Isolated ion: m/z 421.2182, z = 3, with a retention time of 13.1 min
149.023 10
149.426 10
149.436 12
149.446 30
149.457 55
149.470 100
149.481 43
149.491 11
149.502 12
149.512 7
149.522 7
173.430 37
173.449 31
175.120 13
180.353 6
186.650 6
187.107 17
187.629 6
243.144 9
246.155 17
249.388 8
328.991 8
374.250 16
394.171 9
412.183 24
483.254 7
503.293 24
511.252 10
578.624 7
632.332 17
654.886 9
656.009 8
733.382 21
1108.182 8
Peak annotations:
175.12,y1 +R
246.16,y2 +A
374.25,y3 +K
187.63,y3^2
503.29,y4 +E
632.33,y5 +E
733.38,y6 +T
243.14,y4-H2O^2
412.18,b4-H2O
511.25,b5-H2O
Top hit: EGKDVTEEKAR (99%)
Modifications: none; Error: +1.4 ppm; Intensity explained: 26%; Protein: Serine--tRNA ligase (serS1, Q18C97); Position in protein: 65-75; Precursor neutral mass: 1260.633 Da; Residues whose order the peaks leave open: E1-V5

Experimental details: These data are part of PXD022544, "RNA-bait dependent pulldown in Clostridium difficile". This one is from Clostridioides difficile 630. Protein cleavage by trypsin. Instrument and fragmentation method: Orbitrap Fusion, HCD.